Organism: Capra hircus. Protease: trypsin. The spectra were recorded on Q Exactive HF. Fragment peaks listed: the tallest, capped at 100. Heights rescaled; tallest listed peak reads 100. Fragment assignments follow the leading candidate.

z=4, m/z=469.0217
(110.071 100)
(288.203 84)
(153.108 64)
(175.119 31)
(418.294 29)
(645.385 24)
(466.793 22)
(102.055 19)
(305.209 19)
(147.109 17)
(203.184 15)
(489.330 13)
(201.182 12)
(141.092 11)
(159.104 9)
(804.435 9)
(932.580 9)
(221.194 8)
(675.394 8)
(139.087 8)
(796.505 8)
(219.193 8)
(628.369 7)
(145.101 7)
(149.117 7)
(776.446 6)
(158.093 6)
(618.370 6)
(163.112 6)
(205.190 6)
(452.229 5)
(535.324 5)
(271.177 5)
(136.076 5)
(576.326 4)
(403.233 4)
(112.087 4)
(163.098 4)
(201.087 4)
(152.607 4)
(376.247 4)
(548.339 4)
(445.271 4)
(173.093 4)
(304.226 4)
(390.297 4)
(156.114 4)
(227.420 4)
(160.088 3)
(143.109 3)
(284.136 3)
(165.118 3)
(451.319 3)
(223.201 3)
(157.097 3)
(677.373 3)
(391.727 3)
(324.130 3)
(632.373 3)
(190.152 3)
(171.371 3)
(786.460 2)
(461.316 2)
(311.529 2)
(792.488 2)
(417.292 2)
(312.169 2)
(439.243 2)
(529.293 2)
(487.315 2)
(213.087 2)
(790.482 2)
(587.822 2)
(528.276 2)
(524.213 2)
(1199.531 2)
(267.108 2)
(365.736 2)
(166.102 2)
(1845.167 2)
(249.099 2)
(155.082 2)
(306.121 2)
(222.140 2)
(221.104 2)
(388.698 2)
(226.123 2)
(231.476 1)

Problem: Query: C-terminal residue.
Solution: That is arginine (R).

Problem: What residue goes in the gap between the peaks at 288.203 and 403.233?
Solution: The distance between the peaks is 115.030, which fits the residue mass of aspartate (D), 115.027.

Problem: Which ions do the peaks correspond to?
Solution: E immonium (102.055), H immonium (110.071), R-NH3 immonium (112.087), y1-NH3 (158.093), int AE-CO (173.093), y1 (175.119), int AE (201.087), int EH-H2O (249.099), int EH (267.108), y2-NH3 (271.177), y2 (288.203), cleaved tag (305.209), y5(3+) (311.529), int GEH (324.130), a1 (390.297), y3 (403.233), b1 (418.294), y5(2+) (466.793), b2 (489.330), b9(3+) (529.293), y6(2+) (535.324), b3 (618.370), y8(2+) (628.369), int PK[+304.2054]D (645.385), b4 (675.394), a5 (776.446), b5 (804.435), y5 (932.580)

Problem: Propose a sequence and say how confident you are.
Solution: [+304.2054]-IAEGEHPK[+304.2054]DIR
Estimated probability: 0.99

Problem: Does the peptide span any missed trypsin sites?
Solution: Missed cleavages: 1; C-terminal to K8.